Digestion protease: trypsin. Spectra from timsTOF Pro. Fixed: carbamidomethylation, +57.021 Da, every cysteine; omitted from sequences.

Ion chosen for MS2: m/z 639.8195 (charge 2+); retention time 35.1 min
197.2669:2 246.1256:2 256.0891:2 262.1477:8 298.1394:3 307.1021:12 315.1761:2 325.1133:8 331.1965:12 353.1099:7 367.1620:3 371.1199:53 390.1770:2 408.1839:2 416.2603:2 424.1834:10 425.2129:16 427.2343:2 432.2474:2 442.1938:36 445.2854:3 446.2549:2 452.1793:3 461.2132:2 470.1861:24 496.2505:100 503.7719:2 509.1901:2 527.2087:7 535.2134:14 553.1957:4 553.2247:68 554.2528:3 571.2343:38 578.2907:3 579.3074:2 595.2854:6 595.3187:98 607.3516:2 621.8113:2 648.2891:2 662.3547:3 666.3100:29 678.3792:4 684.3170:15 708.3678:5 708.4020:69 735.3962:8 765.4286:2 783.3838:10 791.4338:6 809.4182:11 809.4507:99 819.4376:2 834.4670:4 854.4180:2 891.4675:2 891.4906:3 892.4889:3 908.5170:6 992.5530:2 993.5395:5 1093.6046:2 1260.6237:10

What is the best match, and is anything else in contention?
(-17.03)-QGSDVTLVAYSR [confident]

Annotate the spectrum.
- y4, 496.2505
- y7, 809.4507
- y5, 595.3187
- y6, 708.4020
- b6-H2O, 553.2247
- b4, 371.1199
- b6, 571.2343
- a5, 442.1938
- b7-H2O, 666.3100
- b5, 470.1861
- y3, 425.2129
- b7, 684.3170
- b8, 783.3838
- y2, 262.1477
- b4-H2O, 353.1099
- y7-H2O, 791.4338
- y8, 908.5170
- y5-NH3, 578.2907
- y8-NH3 isotope, 892.4889
- b5-H2O, 452.1793
- y8-NH3, 891.4906
- y3-NH3, 408.1839
- b9, 854.4180
- b3, 256.0891
Likely also present: SVVTGVGAYLPSK/2 at m/z 639.36, with y3 331.1965, y6 678.3792, y7 735.3962, y8 834.4670